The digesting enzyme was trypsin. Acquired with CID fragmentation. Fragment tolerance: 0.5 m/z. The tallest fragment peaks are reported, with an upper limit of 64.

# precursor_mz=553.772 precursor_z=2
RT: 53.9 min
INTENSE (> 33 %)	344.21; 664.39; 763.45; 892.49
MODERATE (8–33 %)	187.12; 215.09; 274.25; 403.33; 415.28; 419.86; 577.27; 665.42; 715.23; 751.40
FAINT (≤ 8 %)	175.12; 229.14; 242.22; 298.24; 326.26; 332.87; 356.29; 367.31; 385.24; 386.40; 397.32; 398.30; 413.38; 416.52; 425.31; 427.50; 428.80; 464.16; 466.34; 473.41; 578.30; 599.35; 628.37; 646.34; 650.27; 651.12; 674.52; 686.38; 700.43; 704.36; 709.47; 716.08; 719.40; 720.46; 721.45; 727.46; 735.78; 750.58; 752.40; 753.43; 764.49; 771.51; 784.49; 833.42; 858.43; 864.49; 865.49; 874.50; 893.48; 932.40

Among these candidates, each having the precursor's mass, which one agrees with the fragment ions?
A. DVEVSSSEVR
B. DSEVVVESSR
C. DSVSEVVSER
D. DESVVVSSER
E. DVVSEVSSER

Candidate A. b and y ions matched to peaks: 13 for A, 3 for B, 4 for C, 4 for D and 7 for E.

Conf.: 0.99
Explained peaks:
- 175.12: y(1)+
- 274.25: y(2)+
- 403.33: y(3)+
- 577.27: y(5)+
- 664.39: y(6)+
- 763.45: y(7)+
- 892.49: y(8)+
- 215.09: b(2)+
- 344.21: b(3)+
- 704.36: b(7)+
- 833.42: b(8)+
- 932.40: b(9)+
- 385.24: y(3)-H2O+
- 646.34: y(6)-H2O+
- 874.50: y(8)-H2O+
- 326.26: b(3)-H2O+
- 425.31: b(4)-H2O+
- 599.35: b(6)-H2O+
- 686.38: b(7)-H2O+
- 187.12: a(2)+
- 415.28: a(4)+
- 578.30: y(5)+ isotope
- 665.42: y(6)+ isotope
- 764.49: y(7)+ isotope
- 893.48: y(8)+ isotope